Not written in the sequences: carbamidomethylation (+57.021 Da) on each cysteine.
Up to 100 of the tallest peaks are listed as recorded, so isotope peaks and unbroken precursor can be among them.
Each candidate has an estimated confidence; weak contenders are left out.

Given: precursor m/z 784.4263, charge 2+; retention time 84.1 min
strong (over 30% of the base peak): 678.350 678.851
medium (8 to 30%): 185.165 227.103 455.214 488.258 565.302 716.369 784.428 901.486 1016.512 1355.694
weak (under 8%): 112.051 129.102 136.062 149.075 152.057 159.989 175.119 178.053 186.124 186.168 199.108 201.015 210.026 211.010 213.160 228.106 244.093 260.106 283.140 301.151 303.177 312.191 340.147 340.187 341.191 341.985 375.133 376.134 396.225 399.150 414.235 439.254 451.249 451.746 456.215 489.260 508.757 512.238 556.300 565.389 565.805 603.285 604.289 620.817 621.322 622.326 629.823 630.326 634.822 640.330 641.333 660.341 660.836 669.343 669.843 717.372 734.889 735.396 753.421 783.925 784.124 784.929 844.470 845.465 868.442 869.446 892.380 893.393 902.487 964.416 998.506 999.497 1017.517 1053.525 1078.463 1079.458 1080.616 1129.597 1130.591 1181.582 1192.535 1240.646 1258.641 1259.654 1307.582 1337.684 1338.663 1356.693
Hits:
1. VIPEIDGKLDGGAQR, probability 99%
PTMs: none
Theoretical neutral mass: 1566.8366 Da
Backbone bonds with an ion: 12 of 14
Precursor neutral mass: 1566.838 Da
Order not fixed by the main ion series: G11-A13
Ion assignments:
175.119,y1
303.177,y2
488.258,y5
603.285,y6
716.369,y7
844.470,y8
901.486,y9
451.249,y9^2
1016.512,y10
508.757,y10^2
1129.597,y11
565.302,y11^2
1258.641,y12
629.823,y12^2
1355.694,y13
678.350,y13^2
734.889,y14^2
213.160,b2
439.254,b4
998.506,y10-H2O
556.300,y11-H2O^2
620.817,y12-H2O^2
1337.684,y13-H2O
1338.663,y13-NH3
669.343,y13-H2O^2
185.165,a2
784.428,precursor^2
186.124,internal-GK
199.108,internal-PE-CO
227.103,internal-PE
301.151,internal-DGK
340.187,internal-IPE
414.235,internal-IDGK
455.214,internal-PEID
512.238,internal-PEIDG
640.330,internal-PEIDGK
186.168,a2+i
228.106,internal-PE+i
341.191,internal-IPE+i
451.746,y9^2+i
456.215,internal-PEID+i
489.260,y5+i
565.805,y11^2+i
604.289,y6+i
621.322,y12-H2O^2+i
630.326,y12^2+i
641.333,internal-PEIDGK+i
669.843,y13-H2O^2+i
678.851,y13^2+i
717.372,y7+i
735.396,y14^2+i
784.929,precursor^2+i
902.487,y9+i
1017.517,y10+i
1130.591,y11+i
1259.654,y12+i
1356.693,y13+i

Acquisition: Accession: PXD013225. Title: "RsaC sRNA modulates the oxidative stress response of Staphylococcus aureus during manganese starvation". Organism(s): Staphylococcus aureus. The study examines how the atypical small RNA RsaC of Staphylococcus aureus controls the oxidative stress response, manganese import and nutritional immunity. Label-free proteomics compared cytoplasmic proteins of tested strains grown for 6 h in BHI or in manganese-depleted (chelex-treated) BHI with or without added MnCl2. Experimental condition: material: cytoplasmic proteins; method: label-free nanoLC-MS/MS. The digest was prepared with trypsin.